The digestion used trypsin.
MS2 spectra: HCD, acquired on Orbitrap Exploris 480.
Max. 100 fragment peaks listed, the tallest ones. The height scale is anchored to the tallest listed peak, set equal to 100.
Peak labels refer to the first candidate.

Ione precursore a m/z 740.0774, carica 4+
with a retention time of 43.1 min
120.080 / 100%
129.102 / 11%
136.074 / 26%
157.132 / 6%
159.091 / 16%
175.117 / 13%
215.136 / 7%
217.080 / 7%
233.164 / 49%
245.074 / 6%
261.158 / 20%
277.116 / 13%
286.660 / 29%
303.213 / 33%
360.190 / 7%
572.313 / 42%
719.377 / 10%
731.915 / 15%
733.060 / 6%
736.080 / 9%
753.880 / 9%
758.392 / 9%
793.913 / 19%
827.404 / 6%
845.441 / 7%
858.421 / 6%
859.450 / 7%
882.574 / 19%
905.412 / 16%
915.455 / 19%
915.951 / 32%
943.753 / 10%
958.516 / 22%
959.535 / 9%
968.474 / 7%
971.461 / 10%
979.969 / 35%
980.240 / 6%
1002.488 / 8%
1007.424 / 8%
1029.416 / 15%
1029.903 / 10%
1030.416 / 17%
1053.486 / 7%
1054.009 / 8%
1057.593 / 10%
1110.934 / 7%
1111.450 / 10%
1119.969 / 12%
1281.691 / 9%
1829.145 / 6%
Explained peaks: 175.12 y1 +R, 303.21 y2 +K, 159.09 y4^3 +GD, 572.31 y5 +P, 286.66 y5^2, 719.38 y6 +F, 360.19 y6^2, 753.88 y12^2, 968.47 y15^2 +ENW, 245.07 b2 +ED, 1119.97 b17^2, 1029.42 b16-18^2, 1029.90 b16-17^2, 1110.93 b17-18^2, 1111.45 b17-17^2, 217.08 a2, 277.12 int. FE, 120.08 imm(F), 136.07 imm(Y)
Peptide call: EDFEDRDDENWLC[Carbamidomethyl]HTLYFPGDKR 90%
Mods: carbamidomethylation on C13 | Molecular formula: C129H181N35O44S | Mass error: +2.8 ppm | Backbone bonds with an ion: 8 of 22 | Observed mass: 2956.280 Da | Order taken from the database: E1-D2, F3-D8, E9-W11, L12-Y17, G20-D21